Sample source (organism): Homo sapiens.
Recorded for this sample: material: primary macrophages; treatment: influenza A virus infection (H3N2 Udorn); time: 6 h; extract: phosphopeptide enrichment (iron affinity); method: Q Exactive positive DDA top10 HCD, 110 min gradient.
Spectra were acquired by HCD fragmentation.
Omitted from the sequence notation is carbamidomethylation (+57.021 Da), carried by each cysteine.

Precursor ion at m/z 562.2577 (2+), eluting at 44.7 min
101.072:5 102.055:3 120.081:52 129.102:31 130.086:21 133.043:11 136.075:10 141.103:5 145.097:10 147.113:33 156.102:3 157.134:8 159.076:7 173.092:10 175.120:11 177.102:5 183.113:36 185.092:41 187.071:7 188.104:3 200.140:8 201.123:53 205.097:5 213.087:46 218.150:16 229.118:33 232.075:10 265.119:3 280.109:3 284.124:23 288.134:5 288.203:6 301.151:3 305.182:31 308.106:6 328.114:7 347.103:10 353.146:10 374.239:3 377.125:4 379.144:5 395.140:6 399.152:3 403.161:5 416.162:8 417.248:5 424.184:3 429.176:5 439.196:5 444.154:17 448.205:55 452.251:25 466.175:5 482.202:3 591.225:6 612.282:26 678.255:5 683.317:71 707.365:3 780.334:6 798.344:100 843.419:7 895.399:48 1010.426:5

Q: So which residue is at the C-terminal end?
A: Lysine (K).

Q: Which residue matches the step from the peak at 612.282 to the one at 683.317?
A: It works out to 71.035, which fits alanine (A) (residue mass 71.037).

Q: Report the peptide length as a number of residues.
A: It has 10 residues.

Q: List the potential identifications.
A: IDPDACFSAK
Probability correct: 99%

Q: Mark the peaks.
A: 120.081 is F immonium, 129.102 is y1-H2O, 130.086 is y1-NH3, 133.043 is C(cam) immonium, 147.113 is y1, 159.076 is internal-SA, 185.092 is internal-DP-CO, 187.071 is internal-DA, 200.140 is y2-H2O, 201.123 is a2, 213.087 is internal-DP, 218.150 is y2, 229.118 is b2, 232.075 is internal-AC, 284.124 is internal-PDA, 305.182 is y3, 308.106 is internal-CF, 328.114 is internal-DPD, 347.103 is internal-DAC, 379.144 is internal-ACF, 395.140 is internal-CFS, 399.152 is internal-DPDA, 439.196 is y8-H2O 2+, 444.154 is internal-PDAC, 448.205 is y8 2+, 452.251 is y4, 466.175 is internal-ACFS, 591.225 is internal-PDACF, 612.282 is y5, 678.255 is internal-PDACFS, 683.317 is y6, 780.334 is y7-H2O, 798.344 is y7, 895.399 is y8, 1010.426 is y9

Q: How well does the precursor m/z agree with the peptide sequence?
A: Expected m/z 562.2581; deviation -0.6 ppm.

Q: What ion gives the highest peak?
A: The ion observed at m/z 798.344 is y7. It represents the last 7 residues (DACFSAK), charge 1+.

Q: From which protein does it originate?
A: Non-selective voltage-gated ion channel VDAC1 (VDAC1, P21796), residues 227 to 236.

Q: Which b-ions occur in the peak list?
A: b2.